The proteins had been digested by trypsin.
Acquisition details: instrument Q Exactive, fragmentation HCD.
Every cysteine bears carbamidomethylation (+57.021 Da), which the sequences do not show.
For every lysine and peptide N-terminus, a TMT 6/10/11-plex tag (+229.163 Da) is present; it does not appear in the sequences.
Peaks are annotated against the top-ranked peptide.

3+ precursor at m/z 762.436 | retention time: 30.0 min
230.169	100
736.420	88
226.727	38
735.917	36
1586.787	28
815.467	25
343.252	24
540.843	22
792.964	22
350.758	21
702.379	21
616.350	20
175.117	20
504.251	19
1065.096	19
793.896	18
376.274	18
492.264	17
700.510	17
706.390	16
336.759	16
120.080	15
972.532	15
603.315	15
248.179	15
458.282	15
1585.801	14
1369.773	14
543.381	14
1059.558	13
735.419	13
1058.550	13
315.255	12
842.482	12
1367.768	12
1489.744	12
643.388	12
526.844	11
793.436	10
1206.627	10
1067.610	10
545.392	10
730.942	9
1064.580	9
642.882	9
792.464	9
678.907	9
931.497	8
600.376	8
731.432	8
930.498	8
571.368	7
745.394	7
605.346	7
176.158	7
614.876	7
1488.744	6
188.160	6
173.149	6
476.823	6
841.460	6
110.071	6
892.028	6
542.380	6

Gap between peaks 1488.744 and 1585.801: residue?
Observed difference: 97.057. Matching residue: proline (P). Residue mass: 97.053.

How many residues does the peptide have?
Peptide length = 18 residues.

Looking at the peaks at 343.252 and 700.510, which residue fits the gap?
It works out to 357.258, which fits lysine (K) with a TMT 6/10/11-plex tag (residue mass 357.258).

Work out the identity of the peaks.
175.117 -> y1; 504.251 -> y5; 603.315 -> y6; 702.379 -> y7; 815.467 -> y8; 930.498 -> y9; 1058.550 -> y11; 1488.744 -> y15; 1585.801 -> y16; 343.252 -> b1; 700.510 -> b2; 350.758 -> b2^2; 540.843 -> b6^2; 642.882 -> b8^2; 735.917 -> b10^2; 792.464 -> b11^2; 492.264 -> y10-H2O^2; 315.255 -> a1; 120.080 -> imm F; 230.169 -> cleaved tag; 643.388 -> b8^2+i; 931.497 -> y9+i; 1059.558 -> y11+i

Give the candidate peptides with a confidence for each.
LKPPGEFGADIVVGSGQR
Chance of being right: 99%

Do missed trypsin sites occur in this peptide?
No missed sites.

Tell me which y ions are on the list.
y1, y5, y6, y7, y8, y9, y11, y15 and y16.

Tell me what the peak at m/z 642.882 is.
Peak m/z 642.882 -> b8^2: the first 8 residues (LKPPGEFG), charge 2+.